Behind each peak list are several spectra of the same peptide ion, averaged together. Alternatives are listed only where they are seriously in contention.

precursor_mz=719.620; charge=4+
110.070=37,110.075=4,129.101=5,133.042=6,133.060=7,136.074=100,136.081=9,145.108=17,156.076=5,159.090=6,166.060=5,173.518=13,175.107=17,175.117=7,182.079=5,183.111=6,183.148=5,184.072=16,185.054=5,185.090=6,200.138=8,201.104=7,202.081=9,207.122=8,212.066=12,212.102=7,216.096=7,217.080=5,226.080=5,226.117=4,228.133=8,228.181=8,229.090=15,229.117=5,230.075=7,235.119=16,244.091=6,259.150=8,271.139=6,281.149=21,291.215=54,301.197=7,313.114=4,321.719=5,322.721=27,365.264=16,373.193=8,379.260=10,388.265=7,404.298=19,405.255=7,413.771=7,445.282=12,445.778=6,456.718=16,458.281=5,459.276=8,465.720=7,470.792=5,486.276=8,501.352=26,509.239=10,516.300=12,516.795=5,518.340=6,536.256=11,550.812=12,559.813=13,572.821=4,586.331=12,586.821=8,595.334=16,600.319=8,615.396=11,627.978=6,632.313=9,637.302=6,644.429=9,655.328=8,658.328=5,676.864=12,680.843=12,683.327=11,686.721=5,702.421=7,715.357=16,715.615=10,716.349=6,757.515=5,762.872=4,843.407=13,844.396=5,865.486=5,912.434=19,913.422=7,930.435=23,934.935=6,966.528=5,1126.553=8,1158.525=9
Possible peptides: {"[+144.1021]-K[+144.1021]INLC[+57.0215]NSAYYPHC[+57.0215]TYSNPLK[+144.1021]": 0.99}
Mods: an iTRAQ 4-plex tag on the N-terminus, an iTRAQ 4-plex tag on K1, carbamidomethylation on C5, carbamidomethylation on C13 and an iTRAQ 4-plex tag on K20
Intensity explained: 53%
Bonds covered: 17 of 19
Stretches of unproven order: K1-N3
What each peak is: [(110.07, "imm H"), (133.04, "imm C(cam)"), (136.07, "imm Y"), (145.11, "whole tag"), (184.07, "internal NS-H2O"), (200.14, "internal IN-CO"), (202.08, "internal NS"), (207.12, "internal PH-CO"), (212.10, "internal NP"), (228.13, "internal IN"), (235.12, "internal PH"), (291.22, "y1"), (322.72, "b3^2"), (379.26, "b4^2"), (404.30, "y2"), (459.28, "b5^2"), (501.35, "y3"), (516.30, "b6^2"), (516.80, "b6^2 iso1"), (550.81, "b7-H2O^2"), (559.81, "b7^2"), (586.33, "b8-H2O^2"), (586.82, "b8-NH3^2"), (595.33, "b8^2"), (615.40, "y4"), (632.31, "y9^2"), (637.30, "b13^3"), (644.43, "b3"), (676.86, "b9^2"), (680.84, "y10^2"), (702.42, "y5"), (715.36, "p-NH3^4"), (715.62, "p-NH3^4 iso1"), (757.52, "b4"), (865.49, "y6"), (966.53, "y7"), (1126.55, "y8")]

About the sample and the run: This sample is of Plasmodium falciparum origin. Spectra were acquired by HCD fragmentation.